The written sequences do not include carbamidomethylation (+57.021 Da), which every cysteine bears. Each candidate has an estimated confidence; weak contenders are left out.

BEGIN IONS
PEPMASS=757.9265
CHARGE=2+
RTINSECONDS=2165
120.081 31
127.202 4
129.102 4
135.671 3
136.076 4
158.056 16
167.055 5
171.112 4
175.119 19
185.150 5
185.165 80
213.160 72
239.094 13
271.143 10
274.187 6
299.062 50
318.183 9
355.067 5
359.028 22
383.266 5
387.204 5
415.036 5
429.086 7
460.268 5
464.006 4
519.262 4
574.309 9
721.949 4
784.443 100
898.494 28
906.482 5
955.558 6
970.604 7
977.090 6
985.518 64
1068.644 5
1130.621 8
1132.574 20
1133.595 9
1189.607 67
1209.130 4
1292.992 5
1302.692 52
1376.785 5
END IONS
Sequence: IVLGFSNPINWVR, probability 0.99
Theoretical neutral mass: 1513.8405 Da | Protein match: m-AAA protease-interacting protein 1, mitochondrial (MAIP1, Q8WWC4) | Position in protein: 111-123 | Observed mass: 1513.838 Da | Order taken from the database: I1-V2, P8-I9
Peak annotations: 784.443 = y6, 185.165 = a2, 213.160 = b2, 1189.607 = y10, 985.518 = y8, 1302.692 = y11, 120.081 = Imm-F, 898.494 = y7, 175.119 = y1, 318.183 = int. LGF, 574.309 = y4, 274.187 = y2, 383.266 = b4, 460.268 = y3, 171.112 = int. LG

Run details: Material from Homo sapiens was analysed. Conditions of this sample: run type: fraction series; strain: MHCC97H; material: cells; health: hepatocellular carcinoma; method: Q Exactive, data-dependent LC-MS/MS; fraction: fraction 24. MS/MS fragmentation: HCD.